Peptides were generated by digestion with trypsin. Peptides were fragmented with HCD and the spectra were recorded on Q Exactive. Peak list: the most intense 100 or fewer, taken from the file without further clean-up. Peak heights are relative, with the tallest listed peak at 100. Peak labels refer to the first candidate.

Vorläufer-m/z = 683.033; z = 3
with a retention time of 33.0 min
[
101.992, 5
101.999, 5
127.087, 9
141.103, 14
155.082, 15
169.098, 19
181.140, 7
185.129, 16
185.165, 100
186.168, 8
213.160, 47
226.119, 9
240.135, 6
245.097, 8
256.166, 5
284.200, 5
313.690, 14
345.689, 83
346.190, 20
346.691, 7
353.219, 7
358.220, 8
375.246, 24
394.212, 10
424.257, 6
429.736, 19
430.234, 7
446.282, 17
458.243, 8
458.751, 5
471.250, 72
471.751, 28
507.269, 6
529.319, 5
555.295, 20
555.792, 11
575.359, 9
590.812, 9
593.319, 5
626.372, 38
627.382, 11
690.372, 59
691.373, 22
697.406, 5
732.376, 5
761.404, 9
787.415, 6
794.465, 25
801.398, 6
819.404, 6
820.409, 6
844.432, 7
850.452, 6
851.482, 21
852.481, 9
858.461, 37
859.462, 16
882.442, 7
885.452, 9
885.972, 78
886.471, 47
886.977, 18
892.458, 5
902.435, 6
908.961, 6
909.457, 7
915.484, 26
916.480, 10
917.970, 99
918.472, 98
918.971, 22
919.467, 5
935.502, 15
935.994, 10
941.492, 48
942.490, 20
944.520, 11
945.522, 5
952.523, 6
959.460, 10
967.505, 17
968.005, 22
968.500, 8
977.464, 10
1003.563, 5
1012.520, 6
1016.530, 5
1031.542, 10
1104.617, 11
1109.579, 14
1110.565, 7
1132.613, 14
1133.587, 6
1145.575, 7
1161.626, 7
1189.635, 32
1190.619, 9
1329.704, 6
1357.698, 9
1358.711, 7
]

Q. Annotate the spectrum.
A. internal PG-CO = 127.087; internal PA-CO = 141.103; internal PG = 155.082; internal PA = 169.098; y_1 = 181.140; a_2 = 185.165; a_2 isotope = 186.168; b_2 = 213.160; internal GPA = 226.119; internal PM[Oxidation] = 245.097; b_3 = 284.200; y_6-CH4SO++ = 313.690; y_6++ = 345.689; y_6++ isotope = 346.190; y_6++ 2nd isotope = 346.691; y_3-NH3 = 358.220; y_3 = 375.246; y_8++ = 429.736; y_8++ isotope = 430.234; y_4 = 446.282; y_9++ = 458.243; b_10-H2O++ = 507.269; y_5-CH4SO = 529.319; b_5 = 575.359; y_5 = 593.319; y_6-CH4SO = 626.372; y_6 = 690.372; y_6 isotope = 691.373; y_7-CH4SO = 697.406; y_7 = 761.404; y_8-CH4SO = 794.465; b_16++ = 801.398; y_17-CH4SO++ = 850.452; y_9-CH4SO = 851.482; y_9-CH4SO isotope = 852.481; y_8 = 858.461; y_8 isotope = 859.462; y_17++ = 882.442; b_18++ = 885.452; y_18-CH4SO++ = 885.972; y_18-CH4SO++ isotope = 886.471; y_18-CH4SO++ 2nd isotope = 886.977; y_18-H2O++ = 908.961; y_18-H2O++ isotope = 909.457; y_9 = 915.484; y_9 isotope = 916.480; y_18++ = 917.970; y_18++ isotope = 918.472; y_18++ 2nd isotope = 918.971; y_18++ 3rd isotope = 919.467; y_19-CH4SO++ = 935.502; b_9 = 944.520; b_9 isotope = 945.522; y_19++ = 967.505; y_19++ isotope = 968.005; y_19++ 2nd isotope = 968.500; a_10 = 1003.563; y_10 = 1016.530; b_10 = 1031.542; a_11 = 1104.617; b_11 = 1132.613; b_12 = 1189.635; b_14 = 1357.698; b_14 isotope = 1358.711

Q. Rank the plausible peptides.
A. IVAER[Label:13C(6)]PGTNSTGPAPM[Oxidation]APPR[Label:13C(6)], 0.99

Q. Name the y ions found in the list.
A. y1, y3, y4, y5, y6, y7, y8, y9, y10, y17, y18 and y19.